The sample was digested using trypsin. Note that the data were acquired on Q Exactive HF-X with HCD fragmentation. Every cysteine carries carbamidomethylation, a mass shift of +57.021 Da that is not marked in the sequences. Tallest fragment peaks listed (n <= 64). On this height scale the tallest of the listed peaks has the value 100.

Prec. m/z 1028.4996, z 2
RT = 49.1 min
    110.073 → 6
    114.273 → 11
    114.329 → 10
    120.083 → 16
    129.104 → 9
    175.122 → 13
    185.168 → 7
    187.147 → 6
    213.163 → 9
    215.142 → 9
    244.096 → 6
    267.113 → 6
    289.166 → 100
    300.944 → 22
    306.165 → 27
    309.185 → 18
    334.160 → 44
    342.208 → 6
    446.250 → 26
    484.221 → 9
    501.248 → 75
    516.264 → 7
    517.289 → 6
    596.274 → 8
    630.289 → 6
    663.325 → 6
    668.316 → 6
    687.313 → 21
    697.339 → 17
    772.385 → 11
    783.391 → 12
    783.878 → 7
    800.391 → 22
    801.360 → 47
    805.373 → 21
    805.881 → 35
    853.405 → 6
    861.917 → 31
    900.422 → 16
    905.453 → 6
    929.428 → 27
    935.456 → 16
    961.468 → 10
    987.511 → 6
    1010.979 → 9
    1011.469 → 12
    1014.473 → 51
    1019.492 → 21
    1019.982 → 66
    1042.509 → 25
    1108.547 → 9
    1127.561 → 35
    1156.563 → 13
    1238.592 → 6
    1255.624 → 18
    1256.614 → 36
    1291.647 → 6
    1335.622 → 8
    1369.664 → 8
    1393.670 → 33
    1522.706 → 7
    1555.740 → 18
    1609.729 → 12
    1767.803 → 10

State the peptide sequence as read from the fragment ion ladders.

Precursor record: m/z 1028.4996 | charge 2+ | neutral mass 2054.985 Da.

y ladder (C-terminus first), start = water + proton (19.018):
y1 175.122: +156.104 = R
y2 289.166: +114.044 = N
y4 501.248: +212.082 = possibly D + P
y5 630.289: +129.041 = E
y6 687.313: +57.024 = G
y7 801.360: +114.047 = N
y8 900.422: +99.062 = V
y9 1014.473: +114.051 = N
y10 1127.561: +113.088 = L/I
y11 1256.614: +129.053 = E
y12 1393.670: +137.056 = H
y13 1522.706: +129.036 = E
y14 1609.729: +87.023 = S
The gap from the last y ion to the whole peptide (MH+) is 446.26, which corresponds to residues not identified by this step

With a proton (1.007) as the starting point, the b ladder from the N-terminus reads:
b2 334.160: +333.153 = possibly F + W
b? 663.325: +329.165 = residues not identified by this step
b? 800.391: +137.066 = H
b? 929.428: +129.037 = E
b? 1042.509: +113.081 = L/I
b? 1156.563: +114.054 = N
b? 1255.624: +99.061 = V
b? 1369.664: +114.040 = N
b? 1555.740: +186.076 = possibly W, or A + D, or E + G
b? 1767.803: +212.063 = possibly D + P
How far from the last b ion to MH+ minus water? 270.18 = residues not identified by this step

Across the two ladders, b 334.160 to the complement of y 1609.729: 113.11 = L/I

So far the sequence reads {333.153}LSEHELNVNGE{212.063}NR, with masses in place of the unread parts. L is written for L/I.

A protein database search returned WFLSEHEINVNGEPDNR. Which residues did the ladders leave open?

WF weighs 333.148, for the gap of 333.153.
PD weighs 212.080, for the gap of 212.063.
Total: 2054.945 Da calculated, 2054.985 Da from the precursor.

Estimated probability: 0.99
Labelled peaks: y2 289.17, y4 501.25, precursor-NH3^2 1019.98, y9 1014.47, y7 801.36, b2 334.16, y11 1256.61, y10 1127.56, y14^2+i 805.88, y12 1393.67, y15^2 861.92, b7 929.43, a2 306.17, b8 1042.51, b6 800.39, precursor-H2O^2 1019.49, y6 687.31, y14^2 805.37, b13 1555.74, b10 1255.62, y12^2 697.34, imm. F 120.08, y8 900.42, y16^2 935.46, b9 1156.56, y1 175.12, y14 1609.73, a6 772.39, b15 1767.80, y4-NH3 484.22, b11 1369.66, y13 1522.71, b4-H2O 516.26, b10-NH3 1238.59, imm. H 110.07, EH internal 267.11, y15-NH3^2 853.41, y5 630.29, b5 663.33